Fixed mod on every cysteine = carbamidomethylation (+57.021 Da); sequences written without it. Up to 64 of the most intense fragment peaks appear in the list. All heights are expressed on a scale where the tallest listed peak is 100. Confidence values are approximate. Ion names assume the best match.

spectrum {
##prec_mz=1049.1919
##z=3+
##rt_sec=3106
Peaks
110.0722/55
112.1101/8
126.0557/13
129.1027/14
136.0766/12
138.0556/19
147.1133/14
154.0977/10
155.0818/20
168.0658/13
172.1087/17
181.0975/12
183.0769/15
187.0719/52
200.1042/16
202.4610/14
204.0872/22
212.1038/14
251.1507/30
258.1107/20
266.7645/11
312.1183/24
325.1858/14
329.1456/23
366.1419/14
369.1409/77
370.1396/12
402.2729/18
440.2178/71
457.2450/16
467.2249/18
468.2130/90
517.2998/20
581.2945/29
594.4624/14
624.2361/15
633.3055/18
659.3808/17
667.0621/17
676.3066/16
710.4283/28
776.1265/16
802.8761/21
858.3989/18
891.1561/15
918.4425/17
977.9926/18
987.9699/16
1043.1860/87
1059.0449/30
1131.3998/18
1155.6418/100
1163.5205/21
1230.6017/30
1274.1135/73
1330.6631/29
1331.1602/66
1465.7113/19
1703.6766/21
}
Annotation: 147.1133 = y1; 402.2729 = y4; 517.2998 = y5; 659.3808 = y7; 1155.6418 = y12; 1230.6017 = y23(2+); 1274.1135 = y24(2+); 1330.6631 = y25(2+); 200.1042 = b2; 329.1456 = b3; 129.1027 = y1-H2O; 183.0769 = b2-NH3; 312.1183 = b3-NH3; 369.1409 = b4-NH3; 467.2249 = b5-H2O; 468.2130 = b5-NH3; 581.2945 = b6-NH3; 172.1087 = a2; 1043.1860 = precursor-NH3(3+); 155.0818 = int. PG; 187.0719 = int. EG; 258.1107 = int. QE; 110.0722 = imm(H); 136.0766 = imm(Y); 1331.1602 = y25(2+) iso1
Plausible peptides:
1) QAEGVLSSQEYVLSHTEMPGTLQAADAAIK as its M+1 isotope	0.90
Molecular formula: C135H218N36O48S; Theoretical neutral mass: 3143.5445 Da; Cleavages seen: 10 of 29; Measured neutral mass: 3144.554 Da (M+1 peak); Stretches of unproven order: Q1-A2, G4-V5, S8-M18, P19-Q23, A27-I29

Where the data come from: Sample organism: Homo sapiens. Protease used: trypsin. The data were collected using HCD fragmentation.